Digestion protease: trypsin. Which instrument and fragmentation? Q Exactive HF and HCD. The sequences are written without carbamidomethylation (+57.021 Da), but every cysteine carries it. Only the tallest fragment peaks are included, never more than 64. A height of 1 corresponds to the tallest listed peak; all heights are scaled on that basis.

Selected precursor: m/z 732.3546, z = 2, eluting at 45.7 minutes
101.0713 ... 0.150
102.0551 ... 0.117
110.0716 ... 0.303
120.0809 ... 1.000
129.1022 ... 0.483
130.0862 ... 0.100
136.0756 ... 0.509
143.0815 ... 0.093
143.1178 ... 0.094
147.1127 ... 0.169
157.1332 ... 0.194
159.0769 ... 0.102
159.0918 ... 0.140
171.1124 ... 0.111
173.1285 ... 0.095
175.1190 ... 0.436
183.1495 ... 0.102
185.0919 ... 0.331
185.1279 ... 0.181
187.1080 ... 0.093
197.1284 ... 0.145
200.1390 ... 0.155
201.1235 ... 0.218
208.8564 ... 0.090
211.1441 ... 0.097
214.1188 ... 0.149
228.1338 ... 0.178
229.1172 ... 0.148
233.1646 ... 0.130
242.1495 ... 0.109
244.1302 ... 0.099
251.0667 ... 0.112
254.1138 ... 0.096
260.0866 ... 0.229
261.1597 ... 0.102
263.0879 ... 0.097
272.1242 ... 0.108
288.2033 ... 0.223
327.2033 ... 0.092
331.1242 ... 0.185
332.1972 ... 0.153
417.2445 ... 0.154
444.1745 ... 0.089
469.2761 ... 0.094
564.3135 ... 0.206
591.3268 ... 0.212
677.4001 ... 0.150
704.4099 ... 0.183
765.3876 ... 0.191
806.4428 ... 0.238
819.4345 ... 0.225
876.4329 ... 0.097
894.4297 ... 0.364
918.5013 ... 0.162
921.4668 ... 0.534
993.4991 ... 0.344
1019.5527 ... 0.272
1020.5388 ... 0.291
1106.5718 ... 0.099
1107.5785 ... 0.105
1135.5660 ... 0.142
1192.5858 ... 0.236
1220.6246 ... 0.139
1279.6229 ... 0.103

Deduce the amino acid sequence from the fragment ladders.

The precursor's neutral mass is 1462.695 Da, given m/z 732.3546 and charge 2+.

Starting from water plus a proton (19.018), the y series reads from the C-terminus:
y1 175.1190: +156.1012 = R
y2 288.2033: +113.0843 = L/I
y3 417.2445: +129.0412 = E
y4 564.3135: +147.0690 = F
y5 677.4001: +113.0866 = L/I
y6 806.4428: +129.0427 = E
y7 921.4668: +115.0240 = D
y8 1020.5388: +99.0720 = V
y9 1135.5660: +115.0272 = D
y10 1192.5858: +57.0198 = G
y11 1279.6229: +87.0371 = S
Last y ion to whole peptide (MH+): 184.08 = a gap that fits P + S (order open)

The b series goes from the N-terminus, and its starting value is a proton (1.007):
b2 185.0919: +184.0846 = a gap that fits P + S (order open)
b3 272.1242: +87.0323 = S
b5 444.1745: +172.0503 = a gap that fits D + G (order open)

That gives (184.0846 Da)SGDVDELFELR; these steps do not settle the rest. L stands for leucine or isoleucine, which have the same mass.

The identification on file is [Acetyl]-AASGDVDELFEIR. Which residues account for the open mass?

Gap 184.0846 -> [Acetyl]-AA (184.085)
Whole peptide: calculated 1462.694 Da, measured 1462.695.

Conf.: very high
Assignments:
175.1190: y(1)
288.2033: y(2)
417.2445: y(3)
564.3135: y(4)
677.4001: y(5)
806.4428: y(6)
921.4668: y(7)
1020.5388: y(8)
1135.5660: y(9)
1192.5858: y(10)
1279.6229: y(11)
185.0919: b(2)
272.1242: b(3)
444.1745: b(5)
254.1138: b(3)-H2O
244.1302: a(3)
260.0866: int(SGD)
331.1242: int(ASGD)
102.0551: E immonium
120.0809: F immonium